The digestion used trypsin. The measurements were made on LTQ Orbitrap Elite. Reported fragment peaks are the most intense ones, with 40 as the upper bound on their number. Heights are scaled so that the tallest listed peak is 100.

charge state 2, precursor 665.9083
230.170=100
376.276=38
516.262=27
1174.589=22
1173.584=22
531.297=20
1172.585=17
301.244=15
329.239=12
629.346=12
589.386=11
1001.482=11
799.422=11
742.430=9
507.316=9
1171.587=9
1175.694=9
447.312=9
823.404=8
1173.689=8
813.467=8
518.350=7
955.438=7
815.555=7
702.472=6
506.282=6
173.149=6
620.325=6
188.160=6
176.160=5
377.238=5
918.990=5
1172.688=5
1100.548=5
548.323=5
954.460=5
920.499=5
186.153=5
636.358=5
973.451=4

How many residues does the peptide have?
It contains 9 residues.

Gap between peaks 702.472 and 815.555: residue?
Spacing 113.083 -> leucine or isoleucine (L/I), residue mass 113.084.

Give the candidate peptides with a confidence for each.
(+229.16)-GNDIIAAAK(+229.16) (secure, 99%)

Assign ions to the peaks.
230.17 [cleaved tag] | 376.28 [y1] | 447.31 [y2] | 516.26 [b3] | 518.35 [y3] | 589.39 [y4] | 629.35 [b4] | 702.47 [y5] | 742.43 [b5] | 813.47 [b6] | 815.56 [y6]

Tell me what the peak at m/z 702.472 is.
m/z 702.472 = y5; the last 5 residues (IAAAK), charge 1+.

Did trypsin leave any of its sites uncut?
Zero.

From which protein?
Vinculin (Vcl, P85972), residues 916 to 924.